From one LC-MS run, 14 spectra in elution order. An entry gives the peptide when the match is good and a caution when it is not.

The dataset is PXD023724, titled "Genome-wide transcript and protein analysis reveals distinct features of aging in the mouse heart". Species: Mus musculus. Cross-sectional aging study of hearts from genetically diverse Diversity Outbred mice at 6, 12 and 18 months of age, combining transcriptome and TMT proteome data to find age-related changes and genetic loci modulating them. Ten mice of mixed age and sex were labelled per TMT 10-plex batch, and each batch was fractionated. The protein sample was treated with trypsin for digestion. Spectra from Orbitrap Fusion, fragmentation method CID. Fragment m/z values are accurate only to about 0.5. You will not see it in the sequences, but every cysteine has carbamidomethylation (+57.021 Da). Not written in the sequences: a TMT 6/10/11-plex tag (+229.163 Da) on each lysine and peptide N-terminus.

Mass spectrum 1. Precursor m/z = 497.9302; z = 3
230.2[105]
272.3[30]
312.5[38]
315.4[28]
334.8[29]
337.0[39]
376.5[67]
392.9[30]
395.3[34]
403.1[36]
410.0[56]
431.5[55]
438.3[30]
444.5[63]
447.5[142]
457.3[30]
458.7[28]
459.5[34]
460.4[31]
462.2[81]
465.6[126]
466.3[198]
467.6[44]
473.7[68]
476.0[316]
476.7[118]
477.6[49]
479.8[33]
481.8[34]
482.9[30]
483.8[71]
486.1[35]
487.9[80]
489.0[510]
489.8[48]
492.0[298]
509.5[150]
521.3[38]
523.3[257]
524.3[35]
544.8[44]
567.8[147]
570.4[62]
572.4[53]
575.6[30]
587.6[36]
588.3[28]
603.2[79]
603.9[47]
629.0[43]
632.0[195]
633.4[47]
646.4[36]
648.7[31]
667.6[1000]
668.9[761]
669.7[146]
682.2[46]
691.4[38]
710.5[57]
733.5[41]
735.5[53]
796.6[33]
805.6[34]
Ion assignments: y2 = 447.5, y7^2 = 489.0, b8^2 = 523.3, p-H2O^3 = 492.0
Best candidate: SQAASYGEAK + a sodium ion in place of a proton (+21.982 Da) (site open) (probable)
Taxon: Mus musculus

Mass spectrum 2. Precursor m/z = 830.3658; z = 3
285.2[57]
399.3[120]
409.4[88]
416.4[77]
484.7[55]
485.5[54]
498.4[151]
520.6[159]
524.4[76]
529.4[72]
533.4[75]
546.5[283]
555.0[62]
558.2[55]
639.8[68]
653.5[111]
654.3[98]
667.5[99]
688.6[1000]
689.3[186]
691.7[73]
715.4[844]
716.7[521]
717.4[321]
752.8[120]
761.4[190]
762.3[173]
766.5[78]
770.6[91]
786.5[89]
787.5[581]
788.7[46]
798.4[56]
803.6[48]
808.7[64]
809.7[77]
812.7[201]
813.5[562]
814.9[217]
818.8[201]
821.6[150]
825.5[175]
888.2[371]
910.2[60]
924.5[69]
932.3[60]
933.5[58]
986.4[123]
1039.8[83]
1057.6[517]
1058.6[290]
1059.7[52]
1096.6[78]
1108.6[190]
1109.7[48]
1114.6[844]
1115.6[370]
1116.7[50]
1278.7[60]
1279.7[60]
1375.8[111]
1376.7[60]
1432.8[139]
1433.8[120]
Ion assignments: y3 = 409.4, y4 = 524.4, y5 = 653.5, y7 = 825.5, y8 = 924.5, y10 = 1108.6, y10^2 = 555.0, y12 = 1278.7, y12^2 = 639.8, y13 = 1375.8, y13^2 = 688.6, y14 = 1432.8, y14^2 = 716.7, y15^2 = 752.8, y18^2 = 888.2, b2 = 416.4, b3 = 529.4, b5 = 715.4, b8 = 986.4, b9 = 1057.6, b10 = 1114.6, b13^2 = 691.7, b2-NH3 = 399.3, b10-H2O = 1096.6, b18-H2O^2 = 910.2, b9+i = 1058.6, y10+i = 1109.7, b10+i = 1115.6, y12+i = 1279.7, y13+i = 1376.7, y14+i = 1433.8
Best candidate: GEP[+15.9949]GEP[+15.9949]GTAGPP[+15.9949]GPSVGDEDSM[+15.9949]R (likely)

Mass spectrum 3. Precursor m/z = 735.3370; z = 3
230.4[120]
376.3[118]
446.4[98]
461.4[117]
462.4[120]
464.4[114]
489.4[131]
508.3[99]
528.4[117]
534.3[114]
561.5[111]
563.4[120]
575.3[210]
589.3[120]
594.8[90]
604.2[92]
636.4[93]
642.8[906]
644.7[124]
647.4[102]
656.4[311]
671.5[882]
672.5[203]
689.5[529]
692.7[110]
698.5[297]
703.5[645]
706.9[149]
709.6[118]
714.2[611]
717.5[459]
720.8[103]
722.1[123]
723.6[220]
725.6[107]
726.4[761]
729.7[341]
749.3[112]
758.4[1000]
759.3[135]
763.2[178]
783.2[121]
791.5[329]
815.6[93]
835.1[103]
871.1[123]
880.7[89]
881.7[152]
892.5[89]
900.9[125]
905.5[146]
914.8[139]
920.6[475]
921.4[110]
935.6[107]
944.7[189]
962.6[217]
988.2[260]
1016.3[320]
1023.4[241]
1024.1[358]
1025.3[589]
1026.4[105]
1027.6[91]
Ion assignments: y1 = 376.3, y3 = 561.5, y4 = 689.5, y6^2 = 464.4, y9^2 = 642.8, y12^2 = 815.6, y14^2 = 944.7, b2 = 446.4, b3 = 575.3, b5 = 791.5, b6 = 920.6, b11^2 = 758.4, y4-H2O = 671.5, p-H2O^3 = 729.7, y4-H2O+i = 672.5, b6+i = 921.4
Best candidate: SEESEEPMETDQNAK plus a sodium ion in place of a proton (+21.982 Da), site not determined (probable)
Taxon: Mus musculus

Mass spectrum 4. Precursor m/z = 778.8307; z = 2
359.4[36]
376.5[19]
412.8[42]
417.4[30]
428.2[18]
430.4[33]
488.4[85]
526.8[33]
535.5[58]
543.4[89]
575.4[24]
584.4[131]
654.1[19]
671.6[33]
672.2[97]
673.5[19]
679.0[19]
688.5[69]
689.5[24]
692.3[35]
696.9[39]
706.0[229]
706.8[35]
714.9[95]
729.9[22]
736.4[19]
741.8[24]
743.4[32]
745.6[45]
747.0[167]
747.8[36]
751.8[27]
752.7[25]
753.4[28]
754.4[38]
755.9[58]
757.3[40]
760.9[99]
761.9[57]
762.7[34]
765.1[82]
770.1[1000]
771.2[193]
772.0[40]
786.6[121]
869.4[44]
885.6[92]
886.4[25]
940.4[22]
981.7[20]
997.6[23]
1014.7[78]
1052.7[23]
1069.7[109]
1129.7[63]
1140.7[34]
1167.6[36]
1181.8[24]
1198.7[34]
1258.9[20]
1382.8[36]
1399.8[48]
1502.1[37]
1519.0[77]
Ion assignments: y3 = 428.2, y5 = 672.2, y10 = 1198.7, b1 = 359.4, b2 = 430.4, b4 = 671.6, b5 = 786.6, b6 = 885.6, b7 = 1014.7, b8 = 1129.7, y6-H2O = 753.4, y6-NH3 = 754.4, y7-NH3 = 869.4, a10 = 1382.8, y4 or b3 = 543.4, p-H2O^2 = 770.1
Best candidate: EALQDVEDENQ + a calcium ion in place of two protons (+37.947 Da) (site open) (probable)
Taxon: Mus musculus

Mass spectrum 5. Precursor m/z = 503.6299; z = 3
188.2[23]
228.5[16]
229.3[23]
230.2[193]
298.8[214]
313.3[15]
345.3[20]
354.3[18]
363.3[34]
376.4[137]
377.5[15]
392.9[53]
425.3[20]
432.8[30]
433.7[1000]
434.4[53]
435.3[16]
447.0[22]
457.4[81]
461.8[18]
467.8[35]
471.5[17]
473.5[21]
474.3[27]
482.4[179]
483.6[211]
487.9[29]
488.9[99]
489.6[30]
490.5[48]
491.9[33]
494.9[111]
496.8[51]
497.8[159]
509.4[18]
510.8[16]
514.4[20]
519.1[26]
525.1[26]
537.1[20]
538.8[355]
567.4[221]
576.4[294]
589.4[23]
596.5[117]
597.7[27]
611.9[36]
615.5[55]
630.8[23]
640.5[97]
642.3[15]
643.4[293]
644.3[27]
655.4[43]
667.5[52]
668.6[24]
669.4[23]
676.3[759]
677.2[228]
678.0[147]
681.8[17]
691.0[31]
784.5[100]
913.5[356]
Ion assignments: none
Best candidate: no peptide assigned

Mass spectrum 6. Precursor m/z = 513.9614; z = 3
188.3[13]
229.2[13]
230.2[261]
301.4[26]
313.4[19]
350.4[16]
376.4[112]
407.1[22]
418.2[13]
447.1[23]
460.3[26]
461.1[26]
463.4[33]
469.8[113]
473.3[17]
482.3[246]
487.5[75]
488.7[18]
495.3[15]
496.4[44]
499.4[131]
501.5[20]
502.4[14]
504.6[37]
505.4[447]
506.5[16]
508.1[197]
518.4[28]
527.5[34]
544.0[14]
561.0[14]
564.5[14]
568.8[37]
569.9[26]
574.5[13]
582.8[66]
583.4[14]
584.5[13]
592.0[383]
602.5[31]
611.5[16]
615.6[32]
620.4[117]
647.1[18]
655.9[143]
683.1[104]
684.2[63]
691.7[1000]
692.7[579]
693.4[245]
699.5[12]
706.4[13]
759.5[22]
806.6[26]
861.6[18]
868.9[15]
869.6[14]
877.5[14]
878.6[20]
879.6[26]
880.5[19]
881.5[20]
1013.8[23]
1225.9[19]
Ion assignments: y1 = 376.4, y2 = 505.4, y5^2 = 407.1, y6^2 = 463.4, y9^2 = 620.4, b1 = 301.4, b4 = 615.6, b8^2 = 518.4, b9^2 = 582.8, y2-H2O = 487.5, p-H2O^3 = 508.1, y2-H2O+i = 488.7, y2+i = 506.5
Best candidate: ATVNLLGDEK plus a sodium ion in place of a proton (+21.982 Da), site not determined (probable)
Taxon: Mus musculus

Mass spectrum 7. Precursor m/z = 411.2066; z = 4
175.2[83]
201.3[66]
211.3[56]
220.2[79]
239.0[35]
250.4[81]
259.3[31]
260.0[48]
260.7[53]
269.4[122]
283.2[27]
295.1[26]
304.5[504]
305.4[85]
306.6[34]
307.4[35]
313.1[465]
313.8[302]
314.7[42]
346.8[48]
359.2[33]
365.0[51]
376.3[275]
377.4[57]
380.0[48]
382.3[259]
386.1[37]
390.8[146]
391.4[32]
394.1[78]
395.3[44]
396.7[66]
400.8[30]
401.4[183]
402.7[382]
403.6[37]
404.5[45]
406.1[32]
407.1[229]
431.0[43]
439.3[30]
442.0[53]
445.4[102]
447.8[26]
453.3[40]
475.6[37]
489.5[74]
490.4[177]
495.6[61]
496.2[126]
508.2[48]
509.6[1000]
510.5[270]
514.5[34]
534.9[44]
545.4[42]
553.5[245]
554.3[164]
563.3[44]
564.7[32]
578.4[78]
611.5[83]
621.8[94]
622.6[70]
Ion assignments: y1 = 175.2, y2 = 304.5, y3 = 401.4, y5^2 = 313.1, b2^2 = 250.4, b6^2 = 509.6, b8^2 = 621.8, b3-NH3 = 611.5, p-H2O^4 = 407.1
Best candidate: LRELFEADPER, carrying a calcium ion in place of two protons (+37.947 Da) at an undetermined site (probable)

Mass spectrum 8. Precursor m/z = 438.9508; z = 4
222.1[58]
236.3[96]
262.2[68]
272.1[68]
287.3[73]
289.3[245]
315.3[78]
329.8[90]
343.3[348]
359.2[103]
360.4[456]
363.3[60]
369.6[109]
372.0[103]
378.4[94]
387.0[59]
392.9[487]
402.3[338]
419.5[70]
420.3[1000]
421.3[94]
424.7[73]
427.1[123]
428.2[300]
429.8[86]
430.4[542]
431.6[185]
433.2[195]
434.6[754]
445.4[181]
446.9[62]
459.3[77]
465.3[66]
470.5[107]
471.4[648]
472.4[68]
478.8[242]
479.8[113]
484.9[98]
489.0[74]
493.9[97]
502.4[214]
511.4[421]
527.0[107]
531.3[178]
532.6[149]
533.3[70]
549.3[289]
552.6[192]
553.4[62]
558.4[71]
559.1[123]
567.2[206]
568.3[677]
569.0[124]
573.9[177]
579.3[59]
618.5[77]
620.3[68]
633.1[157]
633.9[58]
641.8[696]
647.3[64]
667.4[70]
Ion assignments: y2 = 289.3, y3 = 420.3, y4 = 549.3, y5 = 620.3, y8^2 = 511.4, y9^2 = 568.3, y10^2 = 641.8, b1 = 343.3, b2 = 471.4, b3 = 618.5, b6^2 = 493.9, b7^2 = 567.2, b9^2 = 667.4, y3-H2O = 402.3, y4-H2O = 531.3, b6-H2O^2 = 484.9, a1 = 315.3, p-H2O^4 = 434.6, y3+i = 421.3, b2+i = 472.4
Best candidate: IQFNESFAEMNR plus a calcium ion in place of two protons (+37.947 Da), site not determined (probable)
Taxon: Mus musculus

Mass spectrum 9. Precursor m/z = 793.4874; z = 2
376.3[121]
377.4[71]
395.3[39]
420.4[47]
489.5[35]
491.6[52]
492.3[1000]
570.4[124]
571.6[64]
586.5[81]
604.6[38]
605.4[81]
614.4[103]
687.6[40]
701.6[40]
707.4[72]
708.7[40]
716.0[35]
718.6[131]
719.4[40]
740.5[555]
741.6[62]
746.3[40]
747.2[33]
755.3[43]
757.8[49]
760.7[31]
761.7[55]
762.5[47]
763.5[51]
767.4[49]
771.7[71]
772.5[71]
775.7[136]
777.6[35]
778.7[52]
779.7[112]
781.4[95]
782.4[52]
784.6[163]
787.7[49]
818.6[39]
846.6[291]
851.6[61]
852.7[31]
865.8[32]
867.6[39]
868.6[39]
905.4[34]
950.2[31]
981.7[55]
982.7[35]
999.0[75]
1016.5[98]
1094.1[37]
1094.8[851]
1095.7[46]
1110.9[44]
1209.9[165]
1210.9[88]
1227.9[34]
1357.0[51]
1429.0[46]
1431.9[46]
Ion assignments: y1 = 376.3, y2 = 489.5, y3 = 586.5, y5 = 740.5, y7 = 981.7, y7^2 = 491.6, y8 = 1094.8, y9 = 1209.9, b1 = 377.4, b2 = 492.3, b3 = 605.4, b4 = 718.6, b5 = 846.6, b9 = 1210.9, y6-NH3 = 851.6, b4-NH3 = 701.6, a5 = 818.6, p-H2O^2 = 784.6, b4+i = 719.4, y5+i = 741.6, y6-NH3+i = 852.7, y8+i = 1095.7
Best candidate: FN[+0.9840]IIQPGPIK (confident)
Monoisotopic mass: 1584.9645 Da
Explained intensity: 64%
Taxon: Mus musculus
Stretches of unproven order: P6-G7

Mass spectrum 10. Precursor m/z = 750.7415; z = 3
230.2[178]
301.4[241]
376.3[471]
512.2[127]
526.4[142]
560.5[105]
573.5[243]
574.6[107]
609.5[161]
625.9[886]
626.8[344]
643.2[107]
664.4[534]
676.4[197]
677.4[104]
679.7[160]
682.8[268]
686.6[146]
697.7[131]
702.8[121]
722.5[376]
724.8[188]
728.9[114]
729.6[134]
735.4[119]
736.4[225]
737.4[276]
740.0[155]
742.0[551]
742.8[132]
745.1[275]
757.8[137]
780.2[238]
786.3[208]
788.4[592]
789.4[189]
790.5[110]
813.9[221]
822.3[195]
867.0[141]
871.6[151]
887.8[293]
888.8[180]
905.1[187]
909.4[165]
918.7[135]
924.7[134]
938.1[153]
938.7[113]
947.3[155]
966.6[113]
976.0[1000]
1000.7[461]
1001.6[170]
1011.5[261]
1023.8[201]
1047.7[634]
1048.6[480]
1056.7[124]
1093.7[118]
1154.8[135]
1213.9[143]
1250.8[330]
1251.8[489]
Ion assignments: y1 = 376.3, y4 = 737.4, y7 = 1056.7, y9 = 1250.8, y9^2 = 625.9, y10^2 = 682.8, y15^2 = 976.0, b1 = 301.4, b3 = 526.4, b5 = 788.4, b7 = 1000.7, b12^2 = 757.8, b13^2 = 822.3, b15^2 = 938.1, y5-NH3 = 871.6, b14^2 or b6 = 887.8, p-H2O^3 = 745.1, b5+i = 789.4, b7+i = 1001.6
Best candidate: APQVYVLPPPAEEMTK + a sodium ion in place of a proton (+21.982 Da) (site open) (probable)

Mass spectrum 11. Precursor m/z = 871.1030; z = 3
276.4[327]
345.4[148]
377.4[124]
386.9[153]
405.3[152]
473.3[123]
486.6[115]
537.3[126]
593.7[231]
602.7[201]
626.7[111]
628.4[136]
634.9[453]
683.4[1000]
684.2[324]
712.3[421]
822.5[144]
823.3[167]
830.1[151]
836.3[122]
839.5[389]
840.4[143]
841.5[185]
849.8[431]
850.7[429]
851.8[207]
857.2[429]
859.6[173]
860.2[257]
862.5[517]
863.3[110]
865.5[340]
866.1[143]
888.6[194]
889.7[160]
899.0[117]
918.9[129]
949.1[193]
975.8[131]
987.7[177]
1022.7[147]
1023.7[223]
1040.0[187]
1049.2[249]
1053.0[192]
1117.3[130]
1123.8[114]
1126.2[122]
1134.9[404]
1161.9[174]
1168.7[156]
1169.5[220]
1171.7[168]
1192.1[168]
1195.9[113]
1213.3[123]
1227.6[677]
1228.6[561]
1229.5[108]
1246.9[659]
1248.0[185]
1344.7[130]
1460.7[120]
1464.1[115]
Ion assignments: y2 = 276.4, y3 = 405.3, y7 = 888.6, y10^2 = 634.9, y16^2 = 949.1, y18^2 = 1049.2, b1 = 345.4, b7 = 859.6, b8 = 987.7, b14^2 = 862.5, b16^2 = 975.8, b19^2 = 1168.7, y8-NH3 = 1022.7, p-H2O^3 = 865.5
Best candidate: DVASLGSQLQDTQELLQEETR with a sodium ion in place of a proton (+21.982 Da); the site is not settled (probable)
Taxon: Mus musculus

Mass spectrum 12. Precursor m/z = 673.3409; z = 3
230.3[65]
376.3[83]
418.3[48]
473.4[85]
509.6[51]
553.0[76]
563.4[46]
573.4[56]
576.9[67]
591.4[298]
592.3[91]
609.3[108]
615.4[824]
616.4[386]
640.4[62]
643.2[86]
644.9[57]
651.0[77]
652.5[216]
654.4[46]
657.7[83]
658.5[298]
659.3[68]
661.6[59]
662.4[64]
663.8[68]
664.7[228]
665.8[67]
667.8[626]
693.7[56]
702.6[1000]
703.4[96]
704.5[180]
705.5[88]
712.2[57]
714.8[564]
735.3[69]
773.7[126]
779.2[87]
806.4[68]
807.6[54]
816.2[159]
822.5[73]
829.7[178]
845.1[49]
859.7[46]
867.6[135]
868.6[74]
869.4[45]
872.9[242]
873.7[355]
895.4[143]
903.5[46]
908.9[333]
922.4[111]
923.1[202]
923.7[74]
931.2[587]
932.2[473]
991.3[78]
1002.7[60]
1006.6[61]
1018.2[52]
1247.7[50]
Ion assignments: y5 = 615.4, y11^2 = 657.7, y12^2 = 714.8, y13^2 = 779.2, y14^2 = 829.7, b3 = 591.4, b4 = 704.5, b5 = 867.6, b10^2 = 702.6, b12^2 = 816.2, b13^2 = 872.9, b14^2 = 922.4, b3-H2O = 573.4, a3 = 563.4, p-H2O^3 = 667.8, b3+i = 592.3, y5+i = 616.4, b4+i = 705.5, b5+i = 868.6
Best candidate: MTELYQSLADLNNVR + a sodium ion in place of a proton (+21.982 Da) (site open) (probable)
Taxon: Mus musculus

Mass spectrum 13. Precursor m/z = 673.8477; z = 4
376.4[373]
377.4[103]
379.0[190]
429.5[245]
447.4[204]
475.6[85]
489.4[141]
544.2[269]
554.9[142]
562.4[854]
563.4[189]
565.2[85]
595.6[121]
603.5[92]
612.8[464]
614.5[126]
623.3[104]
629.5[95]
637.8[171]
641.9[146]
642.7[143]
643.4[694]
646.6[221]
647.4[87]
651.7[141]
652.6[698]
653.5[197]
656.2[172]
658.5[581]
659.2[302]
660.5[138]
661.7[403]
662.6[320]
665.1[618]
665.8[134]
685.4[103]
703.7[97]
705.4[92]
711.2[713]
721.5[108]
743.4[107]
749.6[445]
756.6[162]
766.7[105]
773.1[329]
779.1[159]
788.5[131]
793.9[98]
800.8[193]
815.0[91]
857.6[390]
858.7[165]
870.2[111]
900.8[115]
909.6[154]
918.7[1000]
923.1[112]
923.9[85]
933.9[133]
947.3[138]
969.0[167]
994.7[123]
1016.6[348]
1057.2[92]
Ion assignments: y1 = 376.4, y2 = 447.4, y3 = 562.4, y6 = 909.6, y12^2 = 788.5, y13^2 = 870.2, y14^2 = 918.7, y15^2 = 969.0, b4 = 643.4, b5 = 756.6, b6 = 857.6, b16^2 = 1016.6, b17-H2O^2 = 1057.2, y1+i = 377.4, y3+i = 563.4, b6+i = 858.7
Best candidate: VSQVLTPYPSESLDTFVDAK and a calcium ion in place of two protons (+37.947 Da), position not fixed by the fragments (probable)
Taxon: Mus musculus

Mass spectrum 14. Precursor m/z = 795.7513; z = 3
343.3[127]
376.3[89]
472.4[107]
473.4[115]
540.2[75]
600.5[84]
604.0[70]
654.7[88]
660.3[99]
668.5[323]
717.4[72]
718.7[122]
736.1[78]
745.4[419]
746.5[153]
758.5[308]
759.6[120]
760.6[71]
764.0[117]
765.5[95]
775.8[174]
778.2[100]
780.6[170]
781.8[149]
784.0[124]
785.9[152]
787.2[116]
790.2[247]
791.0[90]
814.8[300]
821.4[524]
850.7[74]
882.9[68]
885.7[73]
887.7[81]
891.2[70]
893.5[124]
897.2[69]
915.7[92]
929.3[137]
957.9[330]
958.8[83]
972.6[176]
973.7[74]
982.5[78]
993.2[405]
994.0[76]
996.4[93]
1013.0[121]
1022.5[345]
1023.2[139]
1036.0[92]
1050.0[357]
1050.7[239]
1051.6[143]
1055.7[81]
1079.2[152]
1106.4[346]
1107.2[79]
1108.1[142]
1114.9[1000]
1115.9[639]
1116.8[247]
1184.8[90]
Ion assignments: none
Best candidate: unknown